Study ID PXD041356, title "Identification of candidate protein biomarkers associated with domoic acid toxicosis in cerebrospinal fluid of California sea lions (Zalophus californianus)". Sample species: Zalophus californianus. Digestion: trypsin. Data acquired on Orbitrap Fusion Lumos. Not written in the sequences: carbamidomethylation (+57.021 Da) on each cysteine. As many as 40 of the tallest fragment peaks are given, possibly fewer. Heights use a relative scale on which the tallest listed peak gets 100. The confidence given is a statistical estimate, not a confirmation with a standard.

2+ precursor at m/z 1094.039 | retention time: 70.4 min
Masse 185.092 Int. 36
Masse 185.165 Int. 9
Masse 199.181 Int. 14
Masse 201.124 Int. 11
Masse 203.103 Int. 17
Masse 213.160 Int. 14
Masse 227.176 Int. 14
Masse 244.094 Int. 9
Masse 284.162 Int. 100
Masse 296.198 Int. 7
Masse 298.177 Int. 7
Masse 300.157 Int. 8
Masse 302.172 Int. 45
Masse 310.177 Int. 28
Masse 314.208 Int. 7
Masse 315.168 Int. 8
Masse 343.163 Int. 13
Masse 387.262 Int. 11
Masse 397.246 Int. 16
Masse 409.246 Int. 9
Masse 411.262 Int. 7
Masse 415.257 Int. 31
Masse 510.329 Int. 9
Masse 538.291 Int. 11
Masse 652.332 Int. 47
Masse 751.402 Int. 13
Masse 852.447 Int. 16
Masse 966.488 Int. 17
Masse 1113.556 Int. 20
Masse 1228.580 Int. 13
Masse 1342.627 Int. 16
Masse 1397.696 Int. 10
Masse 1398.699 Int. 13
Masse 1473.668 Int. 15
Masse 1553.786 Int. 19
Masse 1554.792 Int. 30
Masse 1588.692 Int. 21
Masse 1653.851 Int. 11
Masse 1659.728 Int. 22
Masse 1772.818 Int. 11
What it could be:
#1 TTVLLADMNDFNTVNEVYK (confidence 99%)
Mods: none
From protein: 2-iminobutanoate/2-iminopropanoate deaminase (RIDA, A0A6J2EXX1)
Residues: 79-97
Species: Zalophus californianus
Precursor neutral mass: 2186.063 Da
Order taken from the database: Y18-K19
Explained peaks: 185.092 = b_2-H2O; 185.165 = internal VL-CO; 199.181 = internal LL-CO; 201.124 = internal TV; 203.103 = b_2; 213.160 = internal VL; 227.176 = internal LL; 244.094 = internal NE; 284.162 = b_3-H2O; 296.198 = internal TVL-H2O; 300.157 = internal LAD; 302.172 = b_3; 310.177 = y_2; 314.208 = internal TVL; 315.168 = internal NTV; 343.163 = internal VNE; 387.262 = a_4; 397.246 = b_4-H2O; 409.246 = y_3; 415.257 = b_4; 510.329 = b_5-H2O; 538.291 = y_4; 652.332 = y_5; 751.402 = y_6; 852.447 = y_7; 966.488 = y_8; 1113.556 = y_9; 1228.580 = y_10; 1342.627 = y_11; 1473.668 = y_12; 1588.692 = y_13; 1659.728 = y_14; 1772.818 = y_15